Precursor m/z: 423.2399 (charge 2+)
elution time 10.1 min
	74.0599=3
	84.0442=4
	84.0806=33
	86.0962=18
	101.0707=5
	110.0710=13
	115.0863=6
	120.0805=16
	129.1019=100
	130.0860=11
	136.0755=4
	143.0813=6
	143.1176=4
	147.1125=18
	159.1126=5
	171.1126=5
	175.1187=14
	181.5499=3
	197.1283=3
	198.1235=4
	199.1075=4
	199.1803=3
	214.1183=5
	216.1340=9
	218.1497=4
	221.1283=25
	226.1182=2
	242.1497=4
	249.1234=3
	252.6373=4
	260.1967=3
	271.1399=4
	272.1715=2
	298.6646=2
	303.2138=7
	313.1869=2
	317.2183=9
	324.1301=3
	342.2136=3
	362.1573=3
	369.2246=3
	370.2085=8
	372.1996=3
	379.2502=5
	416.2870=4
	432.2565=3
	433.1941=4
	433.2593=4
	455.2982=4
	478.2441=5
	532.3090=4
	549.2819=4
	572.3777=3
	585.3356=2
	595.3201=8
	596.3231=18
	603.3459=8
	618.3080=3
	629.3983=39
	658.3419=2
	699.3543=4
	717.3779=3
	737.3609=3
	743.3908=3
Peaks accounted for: Imm-K-NH3 84.0806, Imm-L/I 86.0962, y1-H2O 129.1019, y1-NH3 130.0860, y1 147.1125, y2 218.1497, b5-H2O²⁺ 249.1234, y6 618.3080, y7 717.3779
Shortlist:
1) KVGDDIAK (confidence 40%)

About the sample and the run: Species listed for the study: Escherichia coli and Homo sapiens. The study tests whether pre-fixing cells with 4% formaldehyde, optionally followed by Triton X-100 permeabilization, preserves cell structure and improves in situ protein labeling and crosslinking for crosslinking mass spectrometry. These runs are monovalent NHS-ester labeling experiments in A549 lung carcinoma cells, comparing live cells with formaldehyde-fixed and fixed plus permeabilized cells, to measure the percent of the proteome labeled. Experimental condition: strain: A549; material: cells; treatment: no fixation; dose: 1 mM labeling reagent; time: 30 min labeling; medium: Ham's F-12K with 10% FBS. Peptides were produced with trypsin as the protease. Mass spectrometer: Orbitrap Eclipse. Fragmentation method: HCD.